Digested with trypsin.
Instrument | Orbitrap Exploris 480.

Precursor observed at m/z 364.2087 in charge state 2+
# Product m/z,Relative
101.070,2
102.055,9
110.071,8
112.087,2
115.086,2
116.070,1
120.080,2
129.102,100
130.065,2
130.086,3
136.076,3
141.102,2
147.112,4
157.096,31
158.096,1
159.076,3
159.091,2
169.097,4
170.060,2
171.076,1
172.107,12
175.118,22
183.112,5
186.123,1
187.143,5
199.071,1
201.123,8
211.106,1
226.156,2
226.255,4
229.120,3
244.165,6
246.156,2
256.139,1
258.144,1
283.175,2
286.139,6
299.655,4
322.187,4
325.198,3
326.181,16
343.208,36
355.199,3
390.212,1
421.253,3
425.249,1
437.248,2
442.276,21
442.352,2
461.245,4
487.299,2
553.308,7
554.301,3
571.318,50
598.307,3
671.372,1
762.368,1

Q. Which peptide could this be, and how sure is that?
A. GVEVPAR
Confidence: 99%
Also possible: nothing close

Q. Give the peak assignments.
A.
mz,ion
102.055,immonium E
112.087,immonium R-NH3
129.102,a2
141.102,internal-PA-CO
157.096,b2
169.097,internal-PA
175.118,y1
246.156,y2
258.144,a3
286.139,b3
325.198,y3-H2O
326.181,y3-NH3
343.208,y3
355.199,p-H2O 2+
425.249,y4-NH3
442.276,y4
571.318,y5

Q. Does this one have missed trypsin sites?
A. No missed sites.

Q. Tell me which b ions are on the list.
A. b2 and b3.